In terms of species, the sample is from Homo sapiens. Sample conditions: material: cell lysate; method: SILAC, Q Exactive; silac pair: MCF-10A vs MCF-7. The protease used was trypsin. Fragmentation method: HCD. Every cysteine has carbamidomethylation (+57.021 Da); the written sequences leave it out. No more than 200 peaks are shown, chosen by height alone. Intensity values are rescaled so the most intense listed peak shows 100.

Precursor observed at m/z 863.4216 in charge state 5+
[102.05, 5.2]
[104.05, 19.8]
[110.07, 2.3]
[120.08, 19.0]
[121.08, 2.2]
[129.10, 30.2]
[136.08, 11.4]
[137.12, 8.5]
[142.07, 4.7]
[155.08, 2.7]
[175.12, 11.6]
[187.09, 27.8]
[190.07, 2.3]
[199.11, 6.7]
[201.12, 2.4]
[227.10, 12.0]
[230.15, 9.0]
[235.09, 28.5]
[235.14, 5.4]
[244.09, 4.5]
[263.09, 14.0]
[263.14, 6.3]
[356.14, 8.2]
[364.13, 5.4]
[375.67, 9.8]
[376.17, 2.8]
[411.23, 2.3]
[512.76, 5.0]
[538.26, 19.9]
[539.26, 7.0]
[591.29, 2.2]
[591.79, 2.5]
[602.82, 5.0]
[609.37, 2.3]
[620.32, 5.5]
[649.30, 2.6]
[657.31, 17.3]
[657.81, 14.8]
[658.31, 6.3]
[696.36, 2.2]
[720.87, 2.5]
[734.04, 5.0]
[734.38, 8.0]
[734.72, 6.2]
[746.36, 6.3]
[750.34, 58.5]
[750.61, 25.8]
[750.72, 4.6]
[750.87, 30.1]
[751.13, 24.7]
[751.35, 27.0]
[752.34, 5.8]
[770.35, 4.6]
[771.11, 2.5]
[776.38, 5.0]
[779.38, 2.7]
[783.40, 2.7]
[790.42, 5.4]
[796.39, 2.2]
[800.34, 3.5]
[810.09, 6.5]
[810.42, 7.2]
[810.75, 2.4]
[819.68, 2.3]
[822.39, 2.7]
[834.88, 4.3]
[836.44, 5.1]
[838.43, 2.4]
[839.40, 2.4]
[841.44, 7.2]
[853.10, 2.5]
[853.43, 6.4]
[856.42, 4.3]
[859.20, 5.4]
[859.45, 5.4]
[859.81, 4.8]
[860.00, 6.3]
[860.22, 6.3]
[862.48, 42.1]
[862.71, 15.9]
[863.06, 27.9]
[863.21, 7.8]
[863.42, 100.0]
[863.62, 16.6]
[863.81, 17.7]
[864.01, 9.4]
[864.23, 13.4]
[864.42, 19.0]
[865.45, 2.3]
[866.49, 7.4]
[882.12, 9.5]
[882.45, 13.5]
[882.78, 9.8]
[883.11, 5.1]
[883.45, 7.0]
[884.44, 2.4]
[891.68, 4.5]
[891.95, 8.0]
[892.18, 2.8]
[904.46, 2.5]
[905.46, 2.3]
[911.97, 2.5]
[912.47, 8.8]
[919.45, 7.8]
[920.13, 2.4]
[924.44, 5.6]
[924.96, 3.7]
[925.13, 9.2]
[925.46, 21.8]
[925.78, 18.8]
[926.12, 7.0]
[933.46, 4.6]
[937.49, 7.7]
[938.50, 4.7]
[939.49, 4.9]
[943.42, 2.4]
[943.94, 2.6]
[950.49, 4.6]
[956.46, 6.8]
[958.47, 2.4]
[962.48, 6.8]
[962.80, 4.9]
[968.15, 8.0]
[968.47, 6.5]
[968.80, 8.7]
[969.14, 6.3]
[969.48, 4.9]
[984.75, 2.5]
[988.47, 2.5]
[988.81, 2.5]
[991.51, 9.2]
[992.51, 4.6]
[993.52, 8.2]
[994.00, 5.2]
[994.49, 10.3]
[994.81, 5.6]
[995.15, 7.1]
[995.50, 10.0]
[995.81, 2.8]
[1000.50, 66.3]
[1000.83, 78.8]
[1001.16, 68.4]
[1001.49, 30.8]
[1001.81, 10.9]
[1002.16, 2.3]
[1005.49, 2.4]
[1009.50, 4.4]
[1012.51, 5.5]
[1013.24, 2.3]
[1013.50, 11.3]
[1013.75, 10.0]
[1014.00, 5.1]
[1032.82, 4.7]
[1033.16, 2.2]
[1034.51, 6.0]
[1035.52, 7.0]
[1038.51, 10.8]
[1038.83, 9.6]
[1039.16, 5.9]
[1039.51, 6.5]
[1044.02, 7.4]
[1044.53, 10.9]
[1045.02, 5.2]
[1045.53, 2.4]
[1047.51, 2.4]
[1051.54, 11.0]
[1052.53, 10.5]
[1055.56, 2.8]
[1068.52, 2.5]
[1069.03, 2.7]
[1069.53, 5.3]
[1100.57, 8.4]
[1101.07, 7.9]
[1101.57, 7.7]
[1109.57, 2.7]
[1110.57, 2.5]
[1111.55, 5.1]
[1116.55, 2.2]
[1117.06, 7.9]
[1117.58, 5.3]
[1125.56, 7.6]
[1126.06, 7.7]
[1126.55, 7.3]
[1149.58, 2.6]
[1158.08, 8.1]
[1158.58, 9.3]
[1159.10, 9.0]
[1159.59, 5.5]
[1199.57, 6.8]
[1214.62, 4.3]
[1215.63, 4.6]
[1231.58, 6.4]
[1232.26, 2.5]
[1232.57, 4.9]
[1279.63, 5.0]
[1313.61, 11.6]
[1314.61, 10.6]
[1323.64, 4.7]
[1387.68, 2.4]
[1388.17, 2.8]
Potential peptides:
- MMTKKPGMFFNPEESELDLTYGNRYKNVKLPDAYER picked at isotope +1 0.90
Mods: none; Chemical formula: C192H295N49O58S3; Calculated monoisotopic mass: 4311.0803 Da; Explained intensity: 46%; Backbone bonds with an ion: 20 of 35; Protein: Glucose-6-phosphate 1-dehydrogenase (G6PD, P11413); Precursor neutral mass: 4312.072 Da (M+1 peak); Residues whose order the peaks leave open: P6-F10, G22-K26, N27-V28, K29-L30, P31-D32, A33-E35
Assigned peaks: 1000.83 [y25+++ 13C], 1001.16 [y25+++ 13C2], 1000.50 [y25+++], 750.34 [y6], 1001.49 [y25+++ 13C3], 235.09 [a2], 925.46 [y23+++ 13C], 538.26 [y4], 104.05 [imm. M], 120.08 [imm. F], 657.31 [b11++], 657.81 [b11++ 13C], 263.09 [b2], 882.45 [y22+++ 13C], 227.10 [internal-PE], 1313.61 [b11], 175.12 [y1], 136.08 [imm. Y], 1044.53 [y17++ 13C], 1038.51 [y26+++], 1314.61 [b11 13C], 882.78 [y22+++ 13C2], 375.67 [y6++], 882.12 [y22+++], 1158.58 [y19++ 13C], 925.13 [y23+++], 991.51 [y8], 230.15 [internal-TK], 912.47 [y15++ 13C], 1100.57 [y18++], 356.14 [internal-PEE], 993.52 [y16++], 1158.08 [y19++], 968.15 [y24+++], 734.38 [y18+++ 13C], 1101.07 [y18++ 13C], 1101.57 [y18++ 13C2], 1044.02 [y17++], 810.42 [y20+++ 13C], 539.26 [y4 13C], 1035.52 [y17-NH3++], 1199.57 [b10], 199.11 [internal-PE-CO], 810.09 [y20+++], 1231.58 [y31+++], 853.43 [y21+++ 13C], 658.31 [b11++ 13C2], 860.00 [parent-NH3^5 13C], 734.72 [y18+++ 13C2], 1034.51 [b9-H2O], 620.32 [b5], 364.13 [b3], 102.05 [imm. E], 883.11 [y22+++ 13C3], 734.04 [y18+++], 602.82 [y10++], 859.81 [parent-NH3^5], 770.35 [b13++], 992.51 [y8 13C], 834.88 [b14++], 1214.62 [y20++], 376.17 [y6++ 13C], 155.08 [internal-PG], 1149.58 [y19-NH3++], 911.97 [y15++], 591.79 [b10-H2O++ 13C], 853.10 [y21+++], 810.75 [y20+++ 13C2], 696.36 [y17+++], 591.29 [b10-H2O++], 121.08 [imm. F 13C]